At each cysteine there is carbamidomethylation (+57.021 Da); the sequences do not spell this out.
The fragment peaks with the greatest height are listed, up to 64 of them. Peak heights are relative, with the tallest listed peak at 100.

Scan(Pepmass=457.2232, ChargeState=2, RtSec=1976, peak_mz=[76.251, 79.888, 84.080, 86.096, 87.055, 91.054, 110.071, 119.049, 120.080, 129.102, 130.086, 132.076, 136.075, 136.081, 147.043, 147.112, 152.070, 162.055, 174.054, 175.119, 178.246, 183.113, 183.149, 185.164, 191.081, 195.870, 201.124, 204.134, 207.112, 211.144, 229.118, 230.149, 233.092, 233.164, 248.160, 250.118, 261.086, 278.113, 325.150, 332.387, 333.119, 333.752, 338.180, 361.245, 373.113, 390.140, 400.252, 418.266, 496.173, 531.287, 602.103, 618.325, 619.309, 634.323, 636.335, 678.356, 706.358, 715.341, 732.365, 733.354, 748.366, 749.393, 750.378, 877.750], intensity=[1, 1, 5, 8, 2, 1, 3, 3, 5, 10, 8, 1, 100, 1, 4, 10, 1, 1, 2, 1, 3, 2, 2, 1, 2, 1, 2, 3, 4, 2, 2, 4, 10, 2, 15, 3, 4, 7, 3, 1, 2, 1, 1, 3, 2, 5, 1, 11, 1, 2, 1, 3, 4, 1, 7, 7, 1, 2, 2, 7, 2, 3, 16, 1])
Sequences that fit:
- YNW(diox)GLTK (90%)
Molecular formula: C42H60N10O13
Calculated mass: 912.4341 Da
Error: -2.5 ppm
Matched intensity: 72%
Bond coverage: 6 of 6
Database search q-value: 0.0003
Precursor neutral mass: 912.432 Da
Residues the ladder does not order: none
Identified fragments:
* 84.080 = K-NH3 immonium
* 86.096 = L/I immonium
* 87.055 = N immonium
* 129.102 = y1-H2O
* 130.086 = y1-NH3
* 136.075 = Y immonium
* 147.112 = y1
* 201.124 = y4-NH3^2
* 230.149 = y2-H2O
* 248.160 = y2
* 250.118 = a2
* 261.086 = b2-NH3
* 278.113 = b2
* 333.119 = NW(diox) internal
* 361.245 = y3
* 390.140 = NW(diox)G internal
* 400.252 = y4-H2O
* 418.266 = y4
* 618.325 = y5-H2O
* 619.309 = y5-NH3
* 636.335 = y5
* 732.365 = y6-H2O
* 733.354 = y6-NH3
* 750.378 = y6

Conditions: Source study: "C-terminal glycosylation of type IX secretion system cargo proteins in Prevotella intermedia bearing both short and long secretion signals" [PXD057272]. Material from Prevotella intermedia ATCC 25611 = DSM 20706 was analysed. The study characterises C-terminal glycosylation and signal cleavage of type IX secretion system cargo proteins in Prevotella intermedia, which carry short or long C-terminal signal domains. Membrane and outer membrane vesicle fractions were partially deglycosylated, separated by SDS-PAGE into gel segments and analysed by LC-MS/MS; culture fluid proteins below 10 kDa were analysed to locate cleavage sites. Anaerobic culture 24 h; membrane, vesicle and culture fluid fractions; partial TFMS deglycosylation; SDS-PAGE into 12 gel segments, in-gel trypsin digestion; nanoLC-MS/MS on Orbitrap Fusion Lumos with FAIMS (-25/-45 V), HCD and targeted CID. Sample conditions: strain: ATCC 25611; medium: brain-heart infusion and tryptic soy broth with hemin, vitamin K and cysteine; time: 24 h growth. Protein digestion was performed with trypsin. Spectra were recorded on Orbitrap Fusion Lumos using HCD fragmentation.